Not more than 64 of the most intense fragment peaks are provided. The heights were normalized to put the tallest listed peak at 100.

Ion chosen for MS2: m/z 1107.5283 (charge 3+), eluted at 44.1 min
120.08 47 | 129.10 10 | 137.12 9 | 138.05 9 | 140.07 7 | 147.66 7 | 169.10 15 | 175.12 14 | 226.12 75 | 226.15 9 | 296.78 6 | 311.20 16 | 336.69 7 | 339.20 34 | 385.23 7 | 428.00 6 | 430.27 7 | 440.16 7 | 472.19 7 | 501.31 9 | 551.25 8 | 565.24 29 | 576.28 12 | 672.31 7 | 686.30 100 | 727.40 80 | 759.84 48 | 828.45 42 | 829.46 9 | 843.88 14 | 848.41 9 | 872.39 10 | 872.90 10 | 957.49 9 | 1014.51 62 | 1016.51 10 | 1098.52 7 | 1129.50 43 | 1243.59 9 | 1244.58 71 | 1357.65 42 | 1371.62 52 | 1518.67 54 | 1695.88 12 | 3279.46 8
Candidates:
- (+42.01)-QFRPPMGGYC(+57.02)IEFPAGLIDDGETPEAAALR (prob. 0.90)
Molecular formula: C147H222N38O46S2
Calculated mass: 3319.5642 Da
Bonds covered: 10 of 29
Source protein: ADP-sugar pyrophosphatase (NUDT5, Q9UKK9)
Location: 82-111
Ion assignments: y1 at 175.12, y4 at 430.27, y5 at 501.31, y7 at 727.40, y8 at 828.45, y9 at 957.49, y10 at 1014.51, y12 at 1244.58, y13 at 1357.65, y17^2+ at 848.41, PAG internal at 226.12, PAGL internal at 339.20, Imm-F at 120.08

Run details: The sample was sourced from Homo sapiens. Sample conditions: material: primary proximal tubular epithelial cells; method: SILAC spike-in (heavy reference), Q Exactive. Fragmentation by HCD.